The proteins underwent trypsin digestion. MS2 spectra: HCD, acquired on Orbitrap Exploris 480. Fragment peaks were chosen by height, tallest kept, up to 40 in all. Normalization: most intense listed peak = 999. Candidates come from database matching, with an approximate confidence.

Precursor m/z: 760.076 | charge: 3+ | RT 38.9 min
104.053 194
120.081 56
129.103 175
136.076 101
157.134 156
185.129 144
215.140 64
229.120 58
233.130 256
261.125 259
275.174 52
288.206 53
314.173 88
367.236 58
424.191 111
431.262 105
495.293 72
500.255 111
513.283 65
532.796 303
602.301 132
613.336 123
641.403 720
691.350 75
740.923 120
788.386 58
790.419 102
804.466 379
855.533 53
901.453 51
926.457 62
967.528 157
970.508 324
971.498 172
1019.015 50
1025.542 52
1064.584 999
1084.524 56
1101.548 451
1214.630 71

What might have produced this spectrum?
ALEWLKDNMIPYYPLGVQK, almost certain

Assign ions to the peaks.
275.174 is y2 | 431.262 is y4 | 641.403 is y6 | 804.466 is y7 | 967.528 is y8 | 1064.584 is y9 | 532.796 is y9 2+ | 185.129 is b2 | 314.173 is b3 | 500.255 is b4 | 613.336 is b5 | 970.508 is b8 | 1101.548 is b9 | 1214.630 is b10 | 129.103 is y1-H2O | 1084.524 is b9-NH3 | 157.134 is a2 | 233.130 is int. PY-CO | 261.125 is int. PY | 367.236 is int. PLGV | 424.191 is int. PYY | 495.293 is int. PLGVQ | 691.350 is int. PYYPLG | 104.053 is immonium M | 136.076 is immonium Y